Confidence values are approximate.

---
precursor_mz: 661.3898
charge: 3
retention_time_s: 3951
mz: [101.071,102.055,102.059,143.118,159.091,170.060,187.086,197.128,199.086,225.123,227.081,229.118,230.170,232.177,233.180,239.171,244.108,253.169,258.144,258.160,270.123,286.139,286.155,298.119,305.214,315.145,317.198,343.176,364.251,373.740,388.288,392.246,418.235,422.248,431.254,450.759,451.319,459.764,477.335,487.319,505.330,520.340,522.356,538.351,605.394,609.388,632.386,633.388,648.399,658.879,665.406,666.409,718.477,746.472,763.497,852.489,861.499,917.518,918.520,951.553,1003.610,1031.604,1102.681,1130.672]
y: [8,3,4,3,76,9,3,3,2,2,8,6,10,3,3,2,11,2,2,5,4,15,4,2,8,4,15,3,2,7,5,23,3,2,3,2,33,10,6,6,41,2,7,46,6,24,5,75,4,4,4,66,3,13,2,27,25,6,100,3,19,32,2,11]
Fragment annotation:
- 101.07: Imm-Q
- 159.09: Imm-W
- 229.12: int(LD)
- 244.11: int(WG)
- 258.16: int(VW-CO)
- 286.14: int(LDG)
- 286.16: int(VW)
- 305.21: whole tag
- 315.15: int(WGA)
- 343.18: int(VWG)
- 364.25: a1
- 392.25: b1
- 418.24: y5-NH3 2+
- 451.32: y1
- 477.34: a2
- 487.32: b2-H2O
- 505.33: b2
- 520.34: y2-H2O
- 538.35: y2
- 605.39: a3
- 609.39: y3
- 633.39: b3
- 648.40: y4-H2O
- 666.41: y4
- 718.48: a4
- 746.47: b4
- 852.49: y5
- 861.50: b5
- 918.52: b6
- 951.55: y6
- 1003.61: a7
- 1031.60: b7
- 1102.68: a8
- 1130.67: b8
Assignment: [TMTpro]-SIQLDGLVWGASK[TMTpro]
Match confidence: 99%
Competing matches: nothing close
Modified residues: a TMTpro tag on the N-terminus and a TMTpro tag on K13 | Calculated monoisotopic mass: 1981.1494 Da | Error: -0.9 ppm | Organism: Homo sapiens | Stretches of unproven order: none

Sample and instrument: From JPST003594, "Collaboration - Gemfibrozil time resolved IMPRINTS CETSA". Sample organism: Homo sapiens. Experimental condition: strain: PC3; fraction: 18. Cleaved with trypsin. The peptide ions were fragmented by HCD; the mass spectrometer was Q Exactive.